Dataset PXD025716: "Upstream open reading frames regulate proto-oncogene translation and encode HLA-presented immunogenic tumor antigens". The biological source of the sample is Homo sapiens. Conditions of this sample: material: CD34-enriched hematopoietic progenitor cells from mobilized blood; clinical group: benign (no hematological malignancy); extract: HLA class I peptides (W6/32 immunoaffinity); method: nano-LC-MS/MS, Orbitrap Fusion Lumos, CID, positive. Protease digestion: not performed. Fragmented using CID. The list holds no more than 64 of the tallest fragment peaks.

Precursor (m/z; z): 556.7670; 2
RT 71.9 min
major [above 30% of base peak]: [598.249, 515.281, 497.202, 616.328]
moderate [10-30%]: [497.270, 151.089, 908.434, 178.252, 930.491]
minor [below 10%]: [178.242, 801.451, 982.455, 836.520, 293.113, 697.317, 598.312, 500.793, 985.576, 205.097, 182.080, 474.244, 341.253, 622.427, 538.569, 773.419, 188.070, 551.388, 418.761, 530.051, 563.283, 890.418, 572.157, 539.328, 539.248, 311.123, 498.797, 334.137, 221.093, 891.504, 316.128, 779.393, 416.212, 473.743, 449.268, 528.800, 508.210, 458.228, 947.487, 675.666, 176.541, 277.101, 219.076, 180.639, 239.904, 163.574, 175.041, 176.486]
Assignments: 205.097 [y1]; 293.113 [int. YE]; 316.128 [y2-H2O]; 334.137 [y2]; 416.212 [b4]; 497.202 [y3]; 497.270 [b5-H2O]; 515.281 [b5]; 598.249 [y4]; 598.312 [b6-H2O]; 616.328 [b6]; 697.317 [y5]; 779.393 [b7]; 890.418 [b8-H2O]; 908.434 [b8]
Possible identities:
  SINTVTYEW, 99%
PTMs: none
Cleavages seen: 5 of 8
Organism: Homo sapiens